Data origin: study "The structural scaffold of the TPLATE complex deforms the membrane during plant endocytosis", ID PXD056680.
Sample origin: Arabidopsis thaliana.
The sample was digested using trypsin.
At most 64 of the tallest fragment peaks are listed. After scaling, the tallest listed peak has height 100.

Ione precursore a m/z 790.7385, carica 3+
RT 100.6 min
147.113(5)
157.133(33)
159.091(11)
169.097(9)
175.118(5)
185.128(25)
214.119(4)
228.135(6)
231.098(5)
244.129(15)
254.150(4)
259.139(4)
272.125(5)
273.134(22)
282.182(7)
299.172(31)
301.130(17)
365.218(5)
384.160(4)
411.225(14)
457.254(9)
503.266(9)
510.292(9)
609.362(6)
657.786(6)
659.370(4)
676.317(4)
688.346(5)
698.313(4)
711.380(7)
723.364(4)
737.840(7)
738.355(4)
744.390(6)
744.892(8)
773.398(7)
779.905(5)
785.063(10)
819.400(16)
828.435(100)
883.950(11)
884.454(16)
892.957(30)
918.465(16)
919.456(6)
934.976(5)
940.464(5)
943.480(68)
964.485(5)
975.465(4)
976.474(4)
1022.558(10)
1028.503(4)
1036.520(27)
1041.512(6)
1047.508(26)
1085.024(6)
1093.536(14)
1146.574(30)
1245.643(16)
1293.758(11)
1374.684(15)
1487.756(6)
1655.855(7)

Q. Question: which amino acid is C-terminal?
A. K, that is, lysine.

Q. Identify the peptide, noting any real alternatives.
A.
* ALNWTEPALEVVEVC[+57.0215]RPC[+57.0215]VK - secure

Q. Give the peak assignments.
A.
| m/z | ion |
|---|---|
| 147.11 | y1 |
| 503.27 | y4 |
| 659.37 | y5 |
| 819.40 | y6 |
| 918.47 | y7 |
| 1047.51 | y8 |
| 1146.57 | y9 |
| 1245.64 | y10 |
| 1374.68 | y11 |
| 1487.76 | y12 |
| 744.39 | y12++ |
| 779.91 | y13++ |
| 1655.86 | y14 |
| 828.44 | y14++ |
| 892.96 | y15++ |
| 943.48 | y16++ |
| 1036.52 | y17++ |
| 1093.54 | y18++ |
| 185.13 | b2 |
| 299.17 | b3 |
| 883.95 | y15-H2O++ |
| 934.98 | y16-NH3++ |
| 1085.02 | y18-NH3++ |
| 698.31 | b6-NH3 |
| 157.13 | a2 |
| 785.06 | precursor-NH3+++ |
| 169.10 | int PA |
| 228.14 | int LN |
| 231.10 | int TE |
| 273.13 | int NW-CO |
| 282.18 | int PAL |
| 301.13 | int NW |
| 411.23 | int EPAL |
| 510.29 | int PALEV |
| 609.36 | int PALEVV |
| 159.09 | immonium W |
| 744.89 | y12++ M+1 |
| 884.45 | y15-H2O++ M+1 |

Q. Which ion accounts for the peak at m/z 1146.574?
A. The ion at m/z 1146.574 is y9, corresponding to the last 9 residues (VEVCRPCVK), charge 1+.

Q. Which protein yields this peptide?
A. Protein TPLATE (TPLATE, F4J8D3), residues 497 to 516; it is shared, with other genes numbering 1.